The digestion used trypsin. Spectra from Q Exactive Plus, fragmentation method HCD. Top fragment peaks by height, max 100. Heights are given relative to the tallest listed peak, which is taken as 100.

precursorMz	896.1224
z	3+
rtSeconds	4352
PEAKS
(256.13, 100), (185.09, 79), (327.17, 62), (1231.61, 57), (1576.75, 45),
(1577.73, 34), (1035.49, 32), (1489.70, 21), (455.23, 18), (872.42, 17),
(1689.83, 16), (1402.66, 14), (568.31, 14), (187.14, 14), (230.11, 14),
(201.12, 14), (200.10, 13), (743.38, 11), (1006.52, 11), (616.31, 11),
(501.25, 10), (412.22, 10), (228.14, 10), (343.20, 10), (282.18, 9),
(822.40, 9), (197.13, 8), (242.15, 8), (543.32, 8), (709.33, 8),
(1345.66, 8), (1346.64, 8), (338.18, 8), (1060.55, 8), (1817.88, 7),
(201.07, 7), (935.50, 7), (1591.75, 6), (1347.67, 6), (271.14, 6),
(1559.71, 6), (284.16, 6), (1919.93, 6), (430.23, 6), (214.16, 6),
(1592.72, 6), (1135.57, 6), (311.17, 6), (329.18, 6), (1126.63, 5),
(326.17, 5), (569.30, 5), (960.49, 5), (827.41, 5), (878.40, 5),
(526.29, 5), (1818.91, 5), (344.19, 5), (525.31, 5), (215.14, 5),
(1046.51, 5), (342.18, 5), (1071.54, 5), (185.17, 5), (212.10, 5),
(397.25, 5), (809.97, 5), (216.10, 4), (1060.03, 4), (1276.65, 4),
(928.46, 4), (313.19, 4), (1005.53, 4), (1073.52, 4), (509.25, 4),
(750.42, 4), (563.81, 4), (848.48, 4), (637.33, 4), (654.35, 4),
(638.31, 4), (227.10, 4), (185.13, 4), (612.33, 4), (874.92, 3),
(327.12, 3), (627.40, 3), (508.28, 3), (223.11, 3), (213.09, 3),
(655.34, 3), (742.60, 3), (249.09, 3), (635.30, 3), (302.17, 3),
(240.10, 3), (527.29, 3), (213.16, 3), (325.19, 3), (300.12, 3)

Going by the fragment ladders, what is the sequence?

A neutral mass of 2685.345 Da follows from the precursor at m/z 896.1224 with charge 3+.

y ions read from the C-terminal end; the starting point is water plus a proton (19.018):
y2 338.18: +319.16 = a mass that would fit R + Y
y3 501.25: +163.07 = Y
y? 743.38: +242.13 = a mass that would fit E + L/I, or K + N
y? 872.42: +129.04 = E
y? 1035.49: +163.07 = Y
y? 1231.61: +196.12 = a mass that would fit P + V
y? 1345.66: +114.05 = N
y? 1402.66: +57.00 = G
y? 1489.70: +87.04 = S
y? 1576.75: +87.05 = S
y? 1689.83: +113.08 = L/I
y? 1817.88: +128.05 = Q
Intact peptide (MH+) less the final y ion: 868.47 = a stretch of undetermined residues

b-ion series, N-terminus onward, starting at 1.007 (a proton):
b2 185.09: +184.08 = a mass that would fit P + S
b3 256.13: +71.04 = A
b4 327.17: +71.04 = A
b5 455.23: +128.06 = Q
b6 568.31: +113.08 = L/I
b7 655.34: +87.03 = S

Joining the ladders at b 655.34 and y 1817.88: 214.14 = a mass that would fit L/I + T

Combined: [gap 184.08]AAQLS[gap 214.14]QLSSGN[gap 196.12]YE[gap 242.13]Y[gap 319.16]. These steps give only the mass of each gap. L is written for L/I.

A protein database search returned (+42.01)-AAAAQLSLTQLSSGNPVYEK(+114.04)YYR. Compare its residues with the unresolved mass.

184.08 = (+42.01)-AA (calculated 184.085)
214.14 = LT (calculated 214.132)
196.12 = PV (calculated 196.121)
242.13 = K(+114.04) (calculated 242.138)
319.16 = YR (calculated 319.164)
Calculated mass 2685.340 Da; observed 2685.345 Da.

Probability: 99%
Annotation: 185.09 -> b2, 187.14 -> internal LT-CO, 197.13 -> internal PV, 200.10 -> internal AQ, 201.12 -> internal LS, 212.10 -> internal NP, 214.16 -> internal QL-CO, 215.14 -> internal LT, 228.14 -> a3, 230.11 -> internal TQ, 242.15 -> internal QL, 256.13 -> b3, 271.14 -> internal AAQ, 284.16 -> internal SLT-H2O, 302.17 -> internal SLT, 311.17 -> internal NPV, 313.19 -> internal AQL, 325.19 -> internal LTQ-H2O, 327.17 -> b4, 329.18 -> internal QLS, 338.18 -> y2, 342.18 -> internal AAAQ, 343.20 -> internal LTQ, 430.23 -> internal SLTQ, 455.23 -> b5, 501.25 -> y3, 509.25 -> y6-H2O^2+, 568.31 -> b6, 616.31 -> y8^2+, 637.33 -> b7-H2O, 638.31 -> b7-NH3, 655.34 -> b7, 743.38 -> y4, 750.42 -> b8-H2O, 872.42 -> y5, 1035.49 -> y6, 1060.03 -> y17^2+, 1231.61 -> y8, 1345.66 -> y9, 1402.66 -> y10, 1489.70 -> y11, 1559.71 -> y12-NH3, 1576.75 -> y12, 1689.83 -> y13, 1817.88 -> y14